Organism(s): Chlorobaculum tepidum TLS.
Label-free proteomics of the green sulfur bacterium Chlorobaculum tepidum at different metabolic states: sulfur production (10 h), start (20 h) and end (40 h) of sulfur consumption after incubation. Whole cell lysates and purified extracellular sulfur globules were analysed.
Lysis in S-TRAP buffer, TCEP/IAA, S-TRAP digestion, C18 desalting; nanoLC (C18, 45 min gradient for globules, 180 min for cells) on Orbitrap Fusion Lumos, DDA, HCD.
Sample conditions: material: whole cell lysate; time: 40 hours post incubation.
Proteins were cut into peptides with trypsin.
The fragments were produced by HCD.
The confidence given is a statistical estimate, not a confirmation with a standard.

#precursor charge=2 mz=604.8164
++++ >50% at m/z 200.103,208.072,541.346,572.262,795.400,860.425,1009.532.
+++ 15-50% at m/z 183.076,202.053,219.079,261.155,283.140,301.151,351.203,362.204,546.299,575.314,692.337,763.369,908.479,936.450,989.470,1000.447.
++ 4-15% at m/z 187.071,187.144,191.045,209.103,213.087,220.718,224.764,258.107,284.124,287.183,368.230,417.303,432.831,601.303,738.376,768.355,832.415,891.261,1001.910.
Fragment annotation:
795.40	y7
200.10	b2
1009.53	y9
183.08	b2-NH3
362.20	y3
908.48	y8
283.14	b3-H2O
301.15	b3
575.31	y5
261.16	y2
738.38	y6
284.12	b3-NH3
Plausible peptides:
- AQTIGYNVTNK (prob. 99%)
PTMs: none
Elemental formula: C52H85N15O18
Calculated monoisotopic mass: 1207.6197 Da
Mass error: -1.2 ppm
Bond coverage: 7 of 10
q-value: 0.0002
From protein: Chlorosome protein J (csmJ, O68983)
Protein's organism: Chlorobaculum tepidum
Observed mass: 1207.618 Da